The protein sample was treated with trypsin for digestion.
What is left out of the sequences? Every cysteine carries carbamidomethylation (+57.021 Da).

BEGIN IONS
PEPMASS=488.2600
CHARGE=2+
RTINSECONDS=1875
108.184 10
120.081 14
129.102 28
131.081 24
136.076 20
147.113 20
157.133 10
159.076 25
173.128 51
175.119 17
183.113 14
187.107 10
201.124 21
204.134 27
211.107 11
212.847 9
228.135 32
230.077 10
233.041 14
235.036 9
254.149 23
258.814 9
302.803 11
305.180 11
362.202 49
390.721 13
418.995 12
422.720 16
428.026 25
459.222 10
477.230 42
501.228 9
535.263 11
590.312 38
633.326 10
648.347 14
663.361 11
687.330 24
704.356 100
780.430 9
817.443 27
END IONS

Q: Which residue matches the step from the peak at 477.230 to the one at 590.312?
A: The distance between the peaks is 113.082, which fits the residue mass of leucine or isoleucine (L/I), 113.084.

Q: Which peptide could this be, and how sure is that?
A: ASINLDGTGK
Est. probability: 99%

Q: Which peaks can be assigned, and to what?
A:
ion	m/z
y1	147.11
y2	204.13
y3	305.18
y4	362.20
y5	477.23
y6	590.31
y7	704.36
y8	817.44
b2	159.08
y1-H2O	129.10
y2-NH3	187.11
y5-H2O	459.22
y7-NH3	687.33
b3-H2O	254.15
a2	131.08
int(SI-CO)	173.13
int(SI-H2O)	183.11
int(SI)	201.12
int(IN)	228.14

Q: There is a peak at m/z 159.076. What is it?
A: The annotation at m/z 159.076 is b2, which stands for the first 2 residues (AS), charge 1+.